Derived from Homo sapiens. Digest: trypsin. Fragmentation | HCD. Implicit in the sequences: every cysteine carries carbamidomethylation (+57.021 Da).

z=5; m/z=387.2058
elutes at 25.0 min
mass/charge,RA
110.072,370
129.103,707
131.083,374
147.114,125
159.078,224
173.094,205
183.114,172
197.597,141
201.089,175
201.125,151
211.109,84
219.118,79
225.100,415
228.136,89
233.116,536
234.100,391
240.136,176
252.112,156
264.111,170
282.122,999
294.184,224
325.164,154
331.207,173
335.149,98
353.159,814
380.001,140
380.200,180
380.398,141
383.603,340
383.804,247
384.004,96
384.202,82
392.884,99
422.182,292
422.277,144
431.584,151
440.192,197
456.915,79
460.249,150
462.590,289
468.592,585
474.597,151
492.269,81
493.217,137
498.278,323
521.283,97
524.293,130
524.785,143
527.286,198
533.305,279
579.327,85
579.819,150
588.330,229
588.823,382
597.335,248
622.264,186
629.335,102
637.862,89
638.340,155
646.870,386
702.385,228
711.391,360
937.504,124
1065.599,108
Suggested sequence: HSGASAEVQKEEEKKFK, 99%
Modified residues: none | Chemical formula: C83H134N24O29 | Backbone bonds with an ion: 12 of 16 | Source protein: DnaJ homolog subfamily C member 7 (DNAJC7, Q99615) | Protein positions: 413-429 | Order not fixed by the main ion series: H1-S2, E11-K14
Peak annotations: b3 (282.122) | b4 (353.159) | y1-H2O (129.103) | b2 (225.100) | y10++ (646.870) | y9-NH3++ (588.823) | internal AS-CO (131.083) | H immonium (110.072) | y11++ (711.391) | parent-H2O^5 (383.603) | y12+++ (498.278) | b5-H2O (422.182) | y8++ (533.305) | y9++ (597.335) | parent-NH3^5 (383.804) | y9-H2O++ (588.330) | y11-H2O++ (702.385) | y2 (294.184) | internal AS (159.078) | internal AE-CO (173.094) | y13+++ (527.286) | b5 (440.192) | b7-H2O (622.264) | internal AE (201.089) | y5-H2O++ (331.207) | b3-H2O (264.111) | a4 (325.164) | y11+++ (474.597) | y10+++ (431.584) | y7-H2O++ (460.249) | y3 (422.277) | b6-H2O (493.217) | y1 (147.114) | y7 (937.504) | y8 (1065.599) | b4-H2O (335.149) | parent-NH3^5 isotope (384.004) | y10-H2O++ (637.862) | internal VQ (228.136) | parent-NH3^5 2nd isotope (384.202)